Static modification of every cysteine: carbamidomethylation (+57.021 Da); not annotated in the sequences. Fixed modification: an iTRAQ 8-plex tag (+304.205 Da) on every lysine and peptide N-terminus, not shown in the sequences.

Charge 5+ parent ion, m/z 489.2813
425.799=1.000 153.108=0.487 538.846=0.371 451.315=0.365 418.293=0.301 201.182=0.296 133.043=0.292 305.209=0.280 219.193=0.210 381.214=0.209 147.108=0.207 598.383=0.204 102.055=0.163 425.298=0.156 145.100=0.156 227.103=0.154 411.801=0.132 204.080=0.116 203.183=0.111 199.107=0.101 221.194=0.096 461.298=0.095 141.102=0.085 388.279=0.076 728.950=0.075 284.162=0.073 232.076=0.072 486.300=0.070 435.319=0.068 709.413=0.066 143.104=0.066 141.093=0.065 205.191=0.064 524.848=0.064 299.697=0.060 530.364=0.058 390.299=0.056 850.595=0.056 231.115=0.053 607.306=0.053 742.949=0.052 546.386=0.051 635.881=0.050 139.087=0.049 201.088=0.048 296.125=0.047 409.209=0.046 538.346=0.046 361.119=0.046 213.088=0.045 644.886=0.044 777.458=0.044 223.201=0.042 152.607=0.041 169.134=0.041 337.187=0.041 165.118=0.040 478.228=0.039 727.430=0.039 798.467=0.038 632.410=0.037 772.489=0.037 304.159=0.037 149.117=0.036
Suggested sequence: LKPEPDT(-18.01)LCAEFK
How sure: toss-up, 55%
Other contenders: LKPEPD(-18.01)TLCAEFK (long shot, 30%); none of these (long shot, 15%)
Localization is not certain.
Peak annotations, assuming the first:
m/z 102.055: immonium E
m/z 133.043: immonium C(cam)
m/z 296.125: internal-PDT(-18.01)
m/z 299.697: y2 2+
m/z 305.209: whole tag
m/z 390.299: a1
m/z 418.293: b1
m/z 425.799: b2 2+
m/z 451.315: y1
m/z 538.846: b4 2+
m/z 598.383: y2
m/z 635.881: b6-H2O 2+
m/z 644.886: b6 2+
m/z 709.413: y3-H2O
m/z 727.430: y3
m/z 742.949: b8 2+
m/z 798.467: y4
m/z 850.595: b2

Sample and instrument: Biological source: Capra hircus. Sample details: strain: Anhui white goat; material: ovary; itraq mix: prepubertal and pubertal ovaries. Cleaved with trypsin. Instrument used: Q Exactive HF.